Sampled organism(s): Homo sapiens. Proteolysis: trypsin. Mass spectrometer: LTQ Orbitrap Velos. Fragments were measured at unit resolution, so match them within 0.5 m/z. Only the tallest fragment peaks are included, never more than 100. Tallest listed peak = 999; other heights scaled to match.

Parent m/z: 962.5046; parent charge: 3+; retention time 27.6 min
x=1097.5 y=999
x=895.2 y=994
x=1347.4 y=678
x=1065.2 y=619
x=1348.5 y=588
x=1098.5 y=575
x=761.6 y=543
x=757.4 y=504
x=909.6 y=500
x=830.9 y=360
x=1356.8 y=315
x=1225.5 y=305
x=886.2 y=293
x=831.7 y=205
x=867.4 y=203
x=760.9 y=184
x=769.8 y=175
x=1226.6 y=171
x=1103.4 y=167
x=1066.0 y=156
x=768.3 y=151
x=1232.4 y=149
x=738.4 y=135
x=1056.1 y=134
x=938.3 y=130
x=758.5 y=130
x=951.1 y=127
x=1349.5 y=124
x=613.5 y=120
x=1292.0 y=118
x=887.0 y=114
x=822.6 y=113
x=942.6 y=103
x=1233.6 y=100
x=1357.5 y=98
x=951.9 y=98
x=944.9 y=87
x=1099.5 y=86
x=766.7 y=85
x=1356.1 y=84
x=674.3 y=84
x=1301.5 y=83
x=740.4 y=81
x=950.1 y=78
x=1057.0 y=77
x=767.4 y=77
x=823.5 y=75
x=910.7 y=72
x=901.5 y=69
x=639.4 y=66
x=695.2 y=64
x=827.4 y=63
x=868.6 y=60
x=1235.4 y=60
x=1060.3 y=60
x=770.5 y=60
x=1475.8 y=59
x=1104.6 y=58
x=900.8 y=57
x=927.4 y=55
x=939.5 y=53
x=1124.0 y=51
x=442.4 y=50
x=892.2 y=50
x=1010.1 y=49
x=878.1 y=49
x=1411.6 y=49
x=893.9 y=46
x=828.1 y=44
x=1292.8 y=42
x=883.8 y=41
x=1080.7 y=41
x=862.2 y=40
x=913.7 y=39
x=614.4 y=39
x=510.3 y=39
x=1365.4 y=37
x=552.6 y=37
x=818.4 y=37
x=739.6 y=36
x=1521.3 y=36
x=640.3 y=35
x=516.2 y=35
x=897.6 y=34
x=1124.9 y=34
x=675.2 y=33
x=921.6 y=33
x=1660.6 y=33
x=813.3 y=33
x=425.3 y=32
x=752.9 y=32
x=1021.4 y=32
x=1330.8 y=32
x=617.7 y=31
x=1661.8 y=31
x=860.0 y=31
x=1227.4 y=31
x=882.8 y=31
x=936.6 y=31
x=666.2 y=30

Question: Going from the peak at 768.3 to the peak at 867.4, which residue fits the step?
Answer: That is a gap of 99.1, so it matches valine (V) (residue mass 99.1).

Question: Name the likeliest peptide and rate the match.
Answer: RQPQEEVVHEDQGKKPQDQLVIER [99%]

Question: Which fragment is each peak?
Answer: 516.2 = y4, 757.4 = y6, 1097.5 = y9, 1225.5 = y10, 613.5 = y10^2, 769.8 = y13^2, 827.4 = y14^2, 892.2 = y15^2, 1010.1 = y17^2, 1124.0 = y19^2, 1301.5 = y22^2, 510.3 = b4, 639.4 = b5, 768.3 = b6, 867.4 = b7, 1103.4 = b9, 1232.4 = b10, 1347.4 = b11, 674.3 = b11^2, 1475.8 = b12, 738.4 = b12^2, 766.7 = b13^2, 1660.6 = b14, 830.9 = b14^2, 895.2 = b15^2, 1065.2 = b18^2, 760.9 = y13-H2O^2, 1056.1 = b18-H2O^2, 938.3 = a8, 740.4 = y6-NH3 or a6, 1292.0 = b22^2 or y22-H2O^2, 1356.1 = b23^2 or y23-H2O^2, 640.3 = b5 iso1, 758.5 = y6 iso1, 1098.5 = y9 iso1, 1226.6 = y10 iso1, 1348.5 = b11 iso1, 1661.8 = b14 iso1